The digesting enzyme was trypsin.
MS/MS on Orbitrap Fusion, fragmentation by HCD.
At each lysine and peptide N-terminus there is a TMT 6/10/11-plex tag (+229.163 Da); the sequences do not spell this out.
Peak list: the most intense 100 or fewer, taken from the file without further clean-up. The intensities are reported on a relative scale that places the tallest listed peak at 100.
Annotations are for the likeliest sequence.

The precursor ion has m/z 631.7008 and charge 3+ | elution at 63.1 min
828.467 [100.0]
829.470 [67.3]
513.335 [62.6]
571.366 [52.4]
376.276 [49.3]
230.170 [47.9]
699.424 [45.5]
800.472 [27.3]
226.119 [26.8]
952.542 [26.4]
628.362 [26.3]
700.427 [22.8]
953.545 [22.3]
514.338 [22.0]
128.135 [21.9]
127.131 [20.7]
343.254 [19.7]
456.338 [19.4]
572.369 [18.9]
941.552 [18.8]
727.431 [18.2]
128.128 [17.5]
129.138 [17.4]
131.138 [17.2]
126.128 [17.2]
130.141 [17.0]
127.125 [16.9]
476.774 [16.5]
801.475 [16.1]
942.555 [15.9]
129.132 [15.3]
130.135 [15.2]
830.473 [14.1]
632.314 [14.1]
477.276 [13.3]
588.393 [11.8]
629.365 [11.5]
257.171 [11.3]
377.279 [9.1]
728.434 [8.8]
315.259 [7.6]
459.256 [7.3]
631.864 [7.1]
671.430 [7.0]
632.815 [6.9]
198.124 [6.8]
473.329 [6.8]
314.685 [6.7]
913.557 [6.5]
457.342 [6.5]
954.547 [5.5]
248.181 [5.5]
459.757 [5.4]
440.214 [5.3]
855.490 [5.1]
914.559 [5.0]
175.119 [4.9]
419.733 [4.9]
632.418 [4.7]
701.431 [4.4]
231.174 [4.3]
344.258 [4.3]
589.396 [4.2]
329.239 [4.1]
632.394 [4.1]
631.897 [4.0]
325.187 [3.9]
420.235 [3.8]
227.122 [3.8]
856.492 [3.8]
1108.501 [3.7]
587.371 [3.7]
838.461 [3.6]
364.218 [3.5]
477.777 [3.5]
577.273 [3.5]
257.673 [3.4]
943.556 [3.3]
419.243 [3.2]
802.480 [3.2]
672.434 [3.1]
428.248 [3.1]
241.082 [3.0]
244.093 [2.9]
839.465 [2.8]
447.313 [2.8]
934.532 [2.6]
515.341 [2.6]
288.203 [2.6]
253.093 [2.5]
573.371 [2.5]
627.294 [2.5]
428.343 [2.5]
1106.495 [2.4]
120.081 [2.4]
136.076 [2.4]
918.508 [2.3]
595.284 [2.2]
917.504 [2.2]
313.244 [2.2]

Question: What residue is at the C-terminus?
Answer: K, that is, lysine.

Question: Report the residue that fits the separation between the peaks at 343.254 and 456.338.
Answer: The residue matching the gap of 113.084 is leucine or isoleucine (L/I), residue mass 113.084.

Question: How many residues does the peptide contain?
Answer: The peptide has 12 residues.

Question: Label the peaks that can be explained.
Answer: 376.28 = y1 | 513.34 = y2 | 257.17 = y2^2 | 628.36 = y3 | 314.69 = y3^2 | 727.43 = y4 | 364.22 = y4^2 | 855.49 = y5 | 428.25 = y5^2 | 952.54 = y6 | 476.77 = y6^2 | 343.25 = b1 | 456.34 = b2 | 571.37 = b3 | 699.42 = b4 | 828.47 = b5 | 941.55 = b6 | 838.46 = y5-NH3 | 419.24 = y5-H2O^2 | 419.73 = y5-NH3^2 | 934.53 = y6-H2O | 315.26 = a1 | 428.34 = a2 | 671.43 = a4 | 800.47 = a5 | 913.56 = a6 | 198.12 = internal PQ-CO | 226.12 = internal PQ | 244.09 = internal DQ | 253.09 = internal DH | 325.19 = internal PQV | 440.21 = internal PQVD | 577.27 = internal PQVDH | 230.17 = whole tag | 126.13 = reporter ion | 127.13 = reporter ion | 127.13 = reporter ion | 128.13 = reporter ion | 128.14 = reporter ion | 129.13 = reporter ion | 129.14 = reporter ion | 130.14 = reporter ion | 130.14 = reporter ion | 131.14 = reporter ion | 227.12 = internal PQ isotope | 231.17 = whole tag isotope | 257.67 = y2^2 isotope | 344.26 = b1 isotope | 377.28 = y1 isotope | 420.24 = y5-NH3^2 isotope | 457.34 = b2 isotope | 477.28 = y6^2 isotope | 477.78 = y6^2 2nd isotope | 514.34 = y2 isotope | 515.34 = y2 2nd isotope | 572.37 = b3 isotope | 573.37 = b3 2nd isotope | 629.37 = y3 isotope | 672.43 = a4 isotope | 700.43 = b4 isotope | 701.43 = b4 2nd isotope | 728.43 = y4 isotope | 801.48 = a5 isotope | 802.48 = a5 2nd isotope | 829.47 = b5 isotope | 830.47 = b5 2nd isotope | 839.47 = y5-NH3 isotope | 856.49 = y5 isotope | 914.56 = a6 isotope | 942.56 = b6 isotope | 943.56 = b6 2nd isotope | 953.55 = y6 isotope | 954.55 = y6 2nd isotope

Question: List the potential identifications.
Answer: LIDQEIPQVDHK (very strong, 99%)

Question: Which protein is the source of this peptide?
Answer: Titin (sls, Q9I7U4), residues 12870 to 12881.

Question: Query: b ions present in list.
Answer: b1, b2, b3, b4, b5 and b6.

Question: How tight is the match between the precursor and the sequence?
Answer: Using the theoretical m/z of 631.6997, one obtains an error of +1.7 ppm.